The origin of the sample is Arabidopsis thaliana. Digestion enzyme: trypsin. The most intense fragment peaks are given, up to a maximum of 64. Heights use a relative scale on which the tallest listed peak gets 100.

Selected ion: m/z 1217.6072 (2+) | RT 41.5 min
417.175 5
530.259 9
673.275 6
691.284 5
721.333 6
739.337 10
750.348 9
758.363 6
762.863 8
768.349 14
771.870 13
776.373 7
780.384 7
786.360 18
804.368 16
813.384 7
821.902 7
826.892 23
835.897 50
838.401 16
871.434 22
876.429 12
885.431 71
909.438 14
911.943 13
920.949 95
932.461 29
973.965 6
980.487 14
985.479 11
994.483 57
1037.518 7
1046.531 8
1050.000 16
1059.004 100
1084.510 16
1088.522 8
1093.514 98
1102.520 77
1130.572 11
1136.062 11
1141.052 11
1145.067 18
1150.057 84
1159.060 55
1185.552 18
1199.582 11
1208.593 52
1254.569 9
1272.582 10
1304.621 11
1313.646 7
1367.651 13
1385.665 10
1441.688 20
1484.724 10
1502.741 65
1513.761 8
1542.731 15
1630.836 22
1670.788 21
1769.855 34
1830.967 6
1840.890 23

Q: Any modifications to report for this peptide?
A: No, there is none to report.

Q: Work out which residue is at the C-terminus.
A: Valine, V.

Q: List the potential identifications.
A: GLGDSSSSLKPTSSHTQVAFESIV
P(correct): 0.99

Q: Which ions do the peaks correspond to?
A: b21++ (1059.00); b22-H2O++ (1093.51); b19++ (920.95); b23-H2O++ (1150.06); b22++ (1102.52); b18++ (885.43); y14 (1502.74); b20++ (994.48); b23++ (1159.06); p-H2O++ (1208.59); b17++ (835.90); b18 (1769.86); b10 (932.46); b17-H2O++ (826.89); b19 (1840.89); y15 (1630.84); b17 (1670.79); b15 (1441.69); b9-H2O (786.36); b21-H2O++ (1050.00); b9 (804.37); b16 (1542.73); b16++ (771.87); b19-H2O++ (911.94); b18-H2O++ (876.43); b13-H2O (1199.58); b12 (1130.57); b14 (1304.62); b20-H2O++ (985.48); y14-H2O (1484.72); y20++ (1046.53); b16-H2O++ (762.86); a9 (776.37); y20-H2O++ (1037.52); b8-H2O (673.28); b8 (691.28)

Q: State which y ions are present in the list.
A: y14, y15 and y20.

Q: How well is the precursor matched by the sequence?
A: Theory gives m/z 1217.6085; the error is then -1.0 ppm.

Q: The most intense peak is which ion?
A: That's b21++ at m/z 1059.004, in other words the first 21 residues (GLGDSSSSLKPTSSHTQVAFE), charge 2+.